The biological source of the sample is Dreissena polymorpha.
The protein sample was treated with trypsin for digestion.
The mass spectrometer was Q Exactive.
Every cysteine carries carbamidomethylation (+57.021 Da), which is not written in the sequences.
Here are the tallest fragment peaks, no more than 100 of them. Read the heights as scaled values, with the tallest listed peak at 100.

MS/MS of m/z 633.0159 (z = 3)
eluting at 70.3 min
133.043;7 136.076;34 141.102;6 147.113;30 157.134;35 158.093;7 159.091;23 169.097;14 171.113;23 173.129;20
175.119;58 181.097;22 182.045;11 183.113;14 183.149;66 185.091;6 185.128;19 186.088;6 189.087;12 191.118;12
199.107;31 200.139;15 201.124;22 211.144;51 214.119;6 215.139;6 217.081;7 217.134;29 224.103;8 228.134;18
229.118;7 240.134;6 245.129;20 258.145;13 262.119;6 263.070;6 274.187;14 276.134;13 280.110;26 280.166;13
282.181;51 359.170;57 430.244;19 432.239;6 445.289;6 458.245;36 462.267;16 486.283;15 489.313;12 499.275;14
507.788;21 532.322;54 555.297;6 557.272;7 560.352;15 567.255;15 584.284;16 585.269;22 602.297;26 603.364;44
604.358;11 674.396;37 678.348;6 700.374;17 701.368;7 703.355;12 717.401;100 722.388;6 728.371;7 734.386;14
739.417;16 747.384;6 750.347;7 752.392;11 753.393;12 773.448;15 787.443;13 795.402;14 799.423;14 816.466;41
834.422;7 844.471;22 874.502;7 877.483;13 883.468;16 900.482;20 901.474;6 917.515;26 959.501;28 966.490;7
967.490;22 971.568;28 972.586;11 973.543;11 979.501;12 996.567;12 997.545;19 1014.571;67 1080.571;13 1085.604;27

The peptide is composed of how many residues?
18 amino acid residues.

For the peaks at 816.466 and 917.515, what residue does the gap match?
A residue mass of 101.048, that of threonine (T), matches the observed gap of 101.049.

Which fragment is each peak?
y_1 +R (175.12), y_2 +V (274.19), y_3 +K(carb) (445.29), y_4 +S (532.32), y_5 +A (603.36), y_6 +N (717.40), y_7 +V (816.47), y_8 +T (917.52), y_9 +P (1014.57), y_9^2+ (507.79), y_10 +A (1085.60), b_6 (602.30), b_9 +PIA (883.47), y_1-NH3 (158.09), y_6-NH3 (700.37), y_8-NH3 (900.48), y_9-H2O (996.57), y_9-NH3 (997.55), y_9-NH3^2+ (499.28), b_3-H2O (224.10), b_6-H2O (584.28), b_6-NH3 (585.27), b_8-NH3 (795.40), a_3 (214.12), internal PIA (282.18), internal PFN (359.17), internal PFNVP (555.30)

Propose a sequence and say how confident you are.
  GSPFNVPIAPTVNASK(carb)VR (good)